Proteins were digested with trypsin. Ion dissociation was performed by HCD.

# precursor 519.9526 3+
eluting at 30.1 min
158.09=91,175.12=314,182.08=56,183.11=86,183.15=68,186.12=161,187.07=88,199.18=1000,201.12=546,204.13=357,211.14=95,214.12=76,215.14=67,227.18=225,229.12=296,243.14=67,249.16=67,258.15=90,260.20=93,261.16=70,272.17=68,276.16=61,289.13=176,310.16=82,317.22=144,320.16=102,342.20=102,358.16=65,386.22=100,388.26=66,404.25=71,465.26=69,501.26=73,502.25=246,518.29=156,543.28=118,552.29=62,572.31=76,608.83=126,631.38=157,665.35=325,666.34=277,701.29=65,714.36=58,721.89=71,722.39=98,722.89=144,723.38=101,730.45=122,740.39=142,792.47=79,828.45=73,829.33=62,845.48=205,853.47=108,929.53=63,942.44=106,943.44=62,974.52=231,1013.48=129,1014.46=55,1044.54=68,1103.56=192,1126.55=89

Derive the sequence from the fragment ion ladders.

Since the precursor at m/z 519.9526 has charge 3+, its neutral mass is 1556.836 Da.

Reading the y ions from the C-terminus, with water plus a proton (19.018) as the start:
y2 276.16: +257.14 = tentatively E + K, or R + T, order unknown
y3 404.25: +128.09 = K
y4 518.29: +114.04 = N
y5 631.38: +113.09 = L/I
y6 730.45: +99.07 = V
y7 845.48: +115.03 = D
y8 974.52: +129.04 = E
y9 1103.56: +129.04 = E
MH+ minus the last y ion: 454.28 = unidentified residues

b series, N-terminal end first, starting from the mass of a proton (1.007):
b2 227.18: +226.17 = possibly L/I + L/I
b3 342.20: +115.02 = D

The complement of y 1103.56 lies 113.09 from b 342.20: L/I

Sequence with mass gaps: (226.17 Da)DLEEDVLNK(257.14 Da). L = Leu or Ile.

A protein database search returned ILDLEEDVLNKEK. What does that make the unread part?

226.17 = IL (calculated 226.168)
257.14 = EK (calculated 257.138)
The peptide's calculated mass is 1556.830 Da.

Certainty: high
Peak assignments:
a2: 199.18
y11++: 666.34
y8: 974.52
b2: 227.18
y7: 845.48
y9: 1103.56
y5: 631.38
y4: 518.29
y12++: 722.89
y10++: 608.83
y6: 730.45
y9-H2O++: 543.28
b3: 342.20
y2-H2O: 258.15
y4-NH3: 501.26
y7-NH3: 828.45
y3: 404.25
internal DLE: 358.16
y9++: 552.29
y2: 276.16
y12-NH3++: 714.36